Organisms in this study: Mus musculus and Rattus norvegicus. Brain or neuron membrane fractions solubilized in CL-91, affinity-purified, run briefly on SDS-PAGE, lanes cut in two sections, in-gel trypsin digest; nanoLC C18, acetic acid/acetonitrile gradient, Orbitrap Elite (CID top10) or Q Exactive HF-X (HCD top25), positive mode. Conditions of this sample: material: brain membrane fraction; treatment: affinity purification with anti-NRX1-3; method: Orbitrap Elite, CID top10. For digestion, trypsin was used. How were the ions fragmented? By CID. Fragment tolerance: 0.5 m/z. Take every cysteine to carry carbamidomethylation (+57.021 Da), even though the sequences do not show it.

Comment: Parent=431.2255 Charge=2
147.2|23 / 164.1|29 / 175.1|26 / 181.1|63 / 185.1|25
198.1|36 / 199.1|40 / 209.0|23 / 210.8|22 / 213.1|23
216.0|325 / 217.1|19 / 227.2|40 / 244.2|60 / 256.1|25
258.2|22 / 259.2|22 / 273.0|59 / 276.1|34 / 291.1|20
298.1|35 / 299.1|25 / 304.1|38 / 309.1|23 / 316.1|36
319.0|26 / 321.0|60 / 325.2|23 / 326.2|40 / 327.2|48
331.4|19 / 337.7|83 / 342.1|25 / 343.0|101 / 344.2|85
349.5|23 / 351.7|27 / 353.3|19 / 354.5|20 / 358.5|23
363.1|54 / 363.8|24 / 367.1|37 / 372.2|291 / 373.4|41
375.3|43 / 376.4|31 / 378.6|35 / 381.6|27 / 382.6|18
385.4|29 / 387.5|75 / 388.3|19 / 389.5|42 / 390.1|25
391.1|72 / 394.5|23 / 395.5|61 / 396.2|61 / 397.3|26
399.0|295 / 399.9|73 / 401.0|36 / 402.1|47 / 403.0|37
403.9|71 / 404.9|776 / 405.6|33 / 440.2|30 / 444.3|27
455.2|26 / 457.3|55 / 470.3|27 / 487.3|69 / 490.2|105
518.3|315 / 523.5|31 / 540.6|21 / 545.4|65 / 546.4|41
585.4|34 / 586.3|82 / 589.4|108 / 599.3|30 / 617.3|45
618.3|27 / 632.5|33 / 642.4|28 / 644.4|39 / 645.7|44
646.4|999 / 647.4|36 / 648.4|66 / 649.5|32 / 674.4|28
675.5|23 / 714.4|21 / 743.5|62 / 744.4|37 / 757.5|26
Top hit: QSQNKEK (confidence 90%); or SQGAITER (confidence 5%)
The evidence is split between these peptides.
Modified residues: none
Molecular formula: C34H60N12O14
Precursor mass error: +1.5 ppm
Neutral mass: 860.436 Da
Order not shown by the fragments: Q1-S2, N4-K5
What each peak is under the best match: y5 (646.4), b2 (216.0), y4 (518.3), b3 (344.2), b5 (586.3), b3-NH3 (327.2), b3-H2O (326.2), b2-NH3 (199.1), y5 isotope (647.4), b2-H2O (198.1), y2 (276.1), b4-H2O (440.2), y1 (147.2), y2-H2O (258.2)